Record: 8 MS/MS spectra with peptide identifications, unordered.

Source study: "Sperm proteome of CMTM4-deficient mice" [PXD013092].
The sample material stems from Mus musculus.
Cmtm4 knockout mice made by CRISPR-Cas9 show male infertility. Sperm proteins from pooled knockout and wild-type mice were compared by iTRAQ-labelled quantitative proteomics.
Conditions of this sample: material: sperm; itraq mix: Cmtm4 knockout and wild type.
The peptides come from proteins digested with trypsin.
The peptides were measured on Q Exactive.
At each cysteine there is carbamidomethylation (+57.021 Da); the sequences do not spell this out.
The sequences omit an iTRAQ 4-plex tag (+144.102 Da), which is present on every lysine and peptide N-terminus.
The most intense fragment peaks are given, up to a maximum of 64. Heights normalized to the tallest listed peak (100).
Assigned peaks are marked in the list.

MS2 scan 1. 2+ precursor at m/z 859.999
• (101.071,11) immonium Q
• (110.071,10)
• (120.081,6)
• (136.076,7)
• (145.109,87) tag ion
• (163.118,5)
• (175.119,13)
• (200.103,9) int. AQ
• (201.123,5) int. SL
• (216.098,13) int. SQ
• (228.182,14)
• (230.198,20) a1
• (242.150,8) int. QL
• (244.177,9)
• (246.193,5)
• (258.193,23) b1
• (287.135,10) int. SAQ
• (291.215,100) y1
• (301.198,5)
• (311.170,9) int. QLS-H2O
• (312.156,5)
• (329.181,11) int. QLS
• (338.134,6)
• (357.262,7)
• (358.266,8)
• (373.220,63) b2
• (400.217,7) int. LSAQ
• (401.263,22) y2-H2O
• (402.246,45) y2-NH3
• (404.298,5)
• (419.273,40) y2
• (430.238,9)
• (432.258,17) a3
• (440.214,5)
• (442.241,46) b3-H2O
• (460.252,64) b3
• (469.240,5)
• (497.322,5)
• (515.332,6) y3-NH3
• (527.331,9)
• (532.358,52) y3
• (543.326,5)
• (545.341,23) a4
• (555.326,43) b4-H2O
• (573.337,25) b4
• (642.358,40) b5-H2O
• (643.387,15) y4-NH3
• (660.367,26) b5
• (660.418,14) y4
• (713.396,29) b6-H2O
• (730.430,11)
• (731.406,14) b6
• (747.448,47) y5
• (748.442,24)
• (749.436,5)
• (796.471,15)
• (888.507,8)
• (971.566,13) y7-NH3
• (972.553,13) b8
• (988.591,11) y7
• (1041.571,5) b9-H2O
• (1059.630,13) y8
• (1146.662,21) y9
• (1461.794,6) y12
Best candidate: IDSLSAQLSQLQK 99%
Theoretical neutral mass: 1717.9818 Da
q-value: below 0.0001
Protein: Prelamin-A/C (Lmna, P48678)
Residues: 299-311
Measured neutral mass: 1717.983 Da
Residues the ladder does not order: Q7-L8

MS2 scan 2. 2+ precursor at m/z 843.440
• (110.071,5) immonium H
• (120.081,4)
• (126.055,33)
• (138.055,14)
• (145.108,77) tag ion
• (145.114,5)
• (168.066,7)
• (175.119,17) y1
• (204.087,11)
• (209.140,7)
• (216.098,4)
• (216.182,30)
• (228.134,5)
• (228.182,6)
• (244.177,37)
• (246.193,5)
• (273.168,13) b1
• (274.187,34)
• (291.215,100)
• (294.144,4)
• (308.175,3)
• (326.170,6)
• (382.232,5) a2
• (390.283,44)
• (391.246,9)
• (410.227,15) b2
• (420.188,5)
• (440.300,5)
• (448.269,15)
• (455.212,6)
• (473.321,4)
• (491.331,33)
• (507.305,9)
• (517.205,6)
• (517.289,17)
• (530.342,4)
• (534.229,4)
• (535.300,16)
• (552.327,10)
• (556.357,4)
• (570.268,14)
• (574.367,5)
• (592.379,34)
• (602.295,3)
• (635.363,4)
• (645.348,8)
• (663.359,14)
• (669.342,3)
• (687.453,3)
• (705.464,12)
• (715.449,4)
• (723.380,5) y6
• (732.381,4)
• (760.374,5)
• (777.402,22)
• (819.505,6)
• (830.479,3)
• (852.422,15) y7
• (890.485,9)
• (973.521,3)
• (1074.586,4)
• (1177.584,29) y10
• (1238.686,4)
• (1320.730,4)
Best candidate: QHVPLDEYSANLR 90%
Theoretical neutral mass: 1684.8655 Da
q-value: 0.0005
Protein: Isoamyl acetate-hydrolyzing esterase 1 homolog (Iah1, Q9DB29)
Residues: 100-112
Measured neutral mass: 1684.865 Da
Residues the ladder does not order: P4-D6, Y8-L12

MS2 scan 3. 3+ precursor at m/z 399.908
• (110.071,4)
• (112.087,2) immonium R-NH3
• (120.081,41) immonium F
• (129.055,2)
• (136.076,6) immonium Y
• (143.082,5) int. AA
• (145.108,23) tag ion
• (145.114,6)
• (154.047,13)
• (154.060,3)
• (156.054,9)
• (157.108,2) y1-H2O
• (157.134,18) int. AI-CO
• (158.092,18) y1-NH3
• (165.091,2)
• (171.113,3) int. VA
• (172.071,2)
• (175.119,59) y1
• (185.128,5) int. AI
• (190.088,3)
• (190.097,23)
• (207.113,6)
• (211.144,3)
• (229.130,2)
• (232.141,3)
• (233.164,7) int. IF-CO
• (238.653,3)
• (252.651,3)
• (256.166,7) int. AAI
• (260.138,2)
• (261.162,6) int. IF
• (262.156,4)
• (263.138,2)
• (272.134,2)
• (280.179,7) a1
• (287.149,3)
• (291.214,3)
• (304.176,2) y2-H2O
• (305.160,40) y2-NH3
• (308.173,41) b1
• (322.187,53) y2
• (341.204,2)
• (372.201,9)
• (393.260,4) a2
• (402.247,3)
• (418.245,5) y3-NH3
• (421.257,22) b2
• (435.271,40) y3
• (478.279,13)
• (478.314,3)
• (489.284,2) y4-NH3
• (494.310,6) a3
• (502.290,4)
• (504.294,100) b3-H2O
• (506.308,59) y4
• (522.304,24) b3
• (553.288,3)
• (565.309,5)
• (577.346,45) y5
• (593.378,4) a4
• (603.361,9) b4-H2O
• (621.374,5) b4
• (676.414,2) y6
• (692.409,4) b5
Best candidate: YLTVAAIFR 99%
Theoretical neutral mass: 1196.7039 Da
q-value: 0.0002
Measured neutral mass: 1196.702 Da
Residues the ladder does not order: none

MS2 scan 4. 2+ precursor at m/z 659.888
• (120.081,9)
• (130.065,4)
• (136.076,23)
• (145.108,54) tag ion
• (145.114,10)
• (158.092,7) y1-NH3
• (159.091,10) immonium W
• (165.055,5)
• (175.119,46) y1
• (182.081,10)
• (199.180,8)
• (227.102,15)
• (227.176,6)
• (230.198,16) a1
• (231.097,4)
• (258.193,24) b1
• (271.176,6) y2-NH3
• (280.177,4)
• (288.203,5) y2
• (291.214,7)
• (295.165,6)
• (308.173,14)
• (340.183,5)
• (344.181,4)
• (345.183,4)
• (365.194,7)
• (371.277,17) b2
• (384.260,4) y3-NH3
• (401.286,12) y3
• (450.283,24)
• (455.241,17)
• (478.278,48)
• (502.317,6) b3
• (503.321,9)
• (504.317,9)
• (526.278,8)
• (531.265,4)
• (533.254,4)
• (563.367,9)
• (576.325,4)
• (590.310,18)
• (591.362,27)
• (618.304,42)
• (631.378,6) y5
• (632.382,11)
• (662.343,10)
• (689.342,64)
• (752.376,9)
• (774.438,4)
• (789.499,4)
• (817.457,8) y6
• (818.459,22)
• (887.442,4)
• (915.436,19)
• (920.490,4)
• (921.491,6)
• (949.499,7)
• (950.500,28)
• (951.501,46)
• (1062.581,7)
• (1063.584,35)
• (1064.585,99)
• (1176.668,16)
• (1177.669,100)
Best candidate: ILMWTELIR 99%
Theoretical neutral mass: 1317.7601 Da
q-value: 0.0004
Protein: NADH dehydrogenase [ubiquinone] iron-sulfur protein 8, mitochondrial (Ndufs8, Q8K3J1)
Residues: 60-68
Measured neutral mass: 1317.761 Da
Residues the ladder does not order: T5-E6

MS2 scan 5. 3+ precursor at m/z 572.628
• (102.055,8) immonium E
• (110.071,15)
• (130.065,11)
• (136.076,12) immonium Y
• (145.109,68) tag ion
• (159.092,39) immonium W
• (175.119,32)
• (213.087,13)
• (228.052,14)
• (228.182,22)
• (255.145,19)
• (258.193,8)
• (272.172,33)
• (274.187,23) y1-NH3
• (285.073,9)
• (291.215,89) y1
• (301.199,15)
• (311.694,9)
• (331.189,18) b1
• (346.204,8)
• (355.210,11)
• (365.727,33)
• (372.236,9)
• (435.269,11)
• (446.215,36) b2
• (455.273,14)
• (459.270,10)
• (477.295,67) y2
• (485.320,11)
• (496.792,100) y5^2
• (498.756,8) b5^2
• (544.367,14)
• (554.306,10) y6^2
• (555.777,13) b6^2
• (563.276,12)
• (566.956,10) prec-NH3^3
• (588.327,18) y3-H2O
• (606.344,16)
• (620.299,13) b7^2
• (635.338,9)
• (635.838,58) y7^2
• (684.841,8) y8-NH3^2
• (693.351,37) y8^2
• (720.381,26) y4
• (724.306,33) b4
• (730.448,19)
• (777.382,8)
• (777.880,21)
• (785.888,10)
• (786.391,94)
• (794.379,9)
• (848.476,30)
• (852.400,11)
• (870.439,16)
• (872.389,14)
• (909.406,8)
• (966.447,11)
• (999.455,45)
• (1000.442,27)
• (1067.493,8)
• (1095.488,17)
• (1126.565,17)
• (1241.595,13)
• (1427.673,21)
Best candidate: WDYDKNEWK 99%
Theoretical neutral mass: 1714.8680 Da
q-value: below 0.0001
Protein: Cytochrome c oxidase subunit 4 isoform 1, mitochondrial (Cox4i1, P19783)
Residues: 160-168
Measured neutral mass: 1714.862 Da
Residues the ladder does not order: none

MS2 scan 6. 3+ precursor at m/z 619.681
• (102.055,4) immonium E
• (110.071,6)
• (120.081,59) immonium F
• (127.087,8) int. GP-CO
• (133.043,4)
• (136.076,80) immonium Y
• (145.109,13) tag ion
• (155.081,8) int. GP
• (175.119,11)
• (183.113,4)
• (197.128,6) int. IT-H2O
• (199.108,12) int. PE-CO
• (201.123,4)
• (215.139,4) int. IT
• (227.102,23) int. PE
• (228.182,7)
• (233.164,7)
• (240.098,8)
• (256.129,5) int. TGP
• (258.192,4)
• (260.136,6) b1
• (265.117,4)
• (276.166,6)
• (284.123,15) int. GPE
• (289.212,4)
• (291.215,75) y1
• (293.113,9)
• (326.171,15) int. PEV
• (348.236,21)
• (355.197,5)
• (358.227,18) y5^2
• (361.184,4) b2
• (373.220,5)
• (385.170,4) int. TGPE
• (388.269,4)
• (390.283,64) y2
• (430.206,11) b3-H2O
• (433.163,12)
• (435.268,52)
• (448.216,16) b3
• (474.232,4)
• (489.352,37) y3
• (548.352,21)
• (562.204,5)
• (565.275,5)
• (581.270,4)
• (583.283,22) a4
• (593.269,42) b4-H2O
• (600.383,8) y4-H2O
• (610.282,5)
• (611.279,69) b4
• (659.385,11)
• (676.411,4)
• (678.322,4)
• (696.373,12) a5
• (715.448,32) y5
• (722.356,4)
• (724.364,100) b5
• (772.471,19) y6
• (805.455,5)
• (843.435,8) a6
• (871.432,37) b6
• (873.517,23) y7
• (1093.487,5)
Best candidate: DTSYLFITGPEVVK 99%
Theoretical neutral mass: 1856.0175 Da
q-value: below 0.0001
Protein: Propionyl-CoA carboxylase beta chain, mitochondrial (Pccb, Q99MN9)
Residues: 221-234
Measured neutral mass: 1856.021 Da
Residues the ladder does not order: P10-E11

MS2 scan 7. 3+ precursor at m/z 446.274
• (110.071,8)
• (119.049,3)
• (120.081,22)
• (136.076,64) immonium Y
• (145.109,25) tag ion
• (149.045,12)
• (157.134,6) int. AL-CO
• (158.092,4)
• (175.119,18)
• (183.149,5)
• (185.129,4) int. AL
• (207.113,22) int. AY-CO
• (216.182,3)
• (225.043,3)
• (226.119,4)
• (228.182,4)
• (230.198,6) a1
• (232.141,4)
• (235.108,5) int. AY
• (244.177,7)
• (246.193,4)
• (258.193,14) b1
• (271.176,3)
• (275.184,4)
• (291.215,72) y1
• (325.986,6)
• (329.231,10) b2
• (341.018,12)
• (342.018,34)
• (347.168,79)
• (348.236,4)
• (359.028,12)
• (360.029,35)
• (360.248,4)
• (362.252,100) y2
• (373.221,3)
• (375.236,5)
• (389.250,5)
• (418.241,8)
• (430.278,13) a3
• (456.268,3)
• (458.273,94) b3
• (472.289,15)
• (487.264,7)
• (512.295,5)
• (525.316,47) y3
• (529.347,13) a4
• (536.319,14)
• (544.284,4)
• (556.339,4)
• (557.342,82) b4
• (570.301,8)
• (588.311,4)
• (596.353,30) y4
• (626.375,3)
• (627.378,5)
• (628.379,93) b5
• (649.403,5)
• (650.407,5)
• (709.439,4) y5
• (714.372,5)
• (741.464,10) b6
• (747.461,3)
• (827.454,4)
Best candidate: LAEVALAYAK 99%
Theoretical neutral mass: 1335.8006 Da
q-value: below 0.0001
Protein: Delta-aminolevulinic acid dehydratase (Alad, P10518)
Residues: 150-159
Measured neutral mass: 1335.800 Da
Residues the ladder does not order: none

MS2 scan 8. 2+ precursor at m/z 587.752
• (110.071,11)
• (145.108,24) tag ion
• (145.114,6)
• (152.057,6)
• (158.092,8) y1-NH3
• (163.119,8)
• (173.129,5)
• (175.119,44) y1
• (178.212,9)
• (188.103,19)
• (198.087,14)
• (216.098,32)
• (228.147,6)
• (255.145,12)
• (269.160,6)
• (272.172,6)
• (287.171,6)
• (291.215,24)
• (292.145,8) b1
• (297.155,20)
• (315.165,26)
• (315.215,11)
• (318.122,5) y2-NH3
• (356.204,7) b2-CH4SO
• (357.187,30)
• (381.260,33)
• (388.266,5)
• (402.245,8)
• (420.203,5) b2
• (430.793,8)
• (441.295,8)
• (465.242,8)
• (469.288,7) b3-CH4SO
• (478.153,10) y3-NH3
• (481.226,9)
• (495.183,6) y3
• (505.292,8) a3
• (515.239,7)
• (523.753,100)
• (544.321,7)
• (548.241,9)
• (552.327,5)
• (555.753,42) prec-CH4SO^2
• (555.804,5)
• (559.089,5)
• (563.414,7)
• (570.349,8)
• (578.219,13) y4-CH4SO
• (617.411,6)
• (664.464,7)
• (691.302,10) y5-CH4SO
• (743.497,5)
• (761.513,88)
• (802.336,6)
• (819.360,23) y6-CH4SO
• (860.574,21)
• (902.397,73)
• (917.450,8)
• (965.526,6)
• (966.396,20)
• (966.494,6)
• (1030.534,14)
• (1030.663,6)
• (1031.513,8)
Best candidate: M[Oxidation]QIM[Oxidation]CCR 90%
Theoretical neutral mass: 1173.4885 Da
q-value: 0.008
Protein: Acrosomal protein SP-10 (Acrv1, P50289)
Residues: 247-253
Measured neutral mass: 1173.489 Da
Residues the ladder does not order: I3-M4